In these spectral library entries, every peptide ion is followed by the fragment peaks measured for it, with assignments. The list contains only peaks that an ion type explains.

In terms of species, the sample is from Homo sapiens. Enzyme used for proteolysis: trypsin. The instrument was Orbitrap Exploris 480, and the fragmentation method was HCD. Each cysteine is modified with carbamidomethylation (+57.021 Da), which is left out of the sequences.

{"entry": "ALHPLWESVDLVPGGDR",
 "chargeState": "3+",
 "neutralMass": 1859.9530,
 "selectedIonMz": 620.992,
 "x": [501.242, 1148.574, 251.125, 201.123, 175.119, 600.311, 404.190, 847.447, 828.419, 916.469, 934.481, 322.188, 713.395, 302.135, 484.216, 574.791, 229.119, 718.405, 532.325],
 "RelativeIntensity": [100, 29, 26, 11, 10, 10, 10, 9, 9, 7, 7, 7, 6, 6, 6, 6, 5, 5, 5],
 "annotation": ["y(5)", "b(10)", "y(5)++", "int(DL-CO)", "y(1)", "y(6)", "y(4)", "b(7)", "y(8)", "b(8)-H2O", "b(8)", "b(3)", "y(7)", "int(SVD)", "y(5)-NH3", "b(10)++", "int(DL)", "b(6)", "b(5)"]}
Confidence: almost certain

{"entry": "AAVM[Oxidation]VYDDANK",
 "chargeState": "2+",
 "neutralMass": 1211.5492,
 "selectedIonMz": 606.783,
 "x": [725.311, 824.379, 971.417, 389.186, 242.150, 535.745, 129.102, 486.211, 247.112, 907.415, 574.784, 143.082, 261.156, 562.247, 318.149, 147.113, 136.076, 219.116, 488.255, 447.220, 460.259, 1070.485, 332.194],
 "RelativeIntensity": [100, 94, 54, 41, 36, 33, 33, 29, 26, 24, 23, 21, 17, 14, 14, 14, 13, 12, 12, 12, 11, 9, 9],
 "annotation": ["y(6)", "y(7)", "y(8)", "b(4)", "b(3)", "y(9)++", "y(1)-H2O", "y(8)++", "int(VM[Oxidation])", "y(8)-CH4SO", "precursor-CH4SO++", "b(2)", "y(2)", "y(5)", "int(AVM[Oxidation])", "y(1)", "immonium Y", "int(VM[Oxidation]-CO)", "b(5)", "y(4)", "a(5)", "y(9)", "y(3)"]}
Confidence: almost certain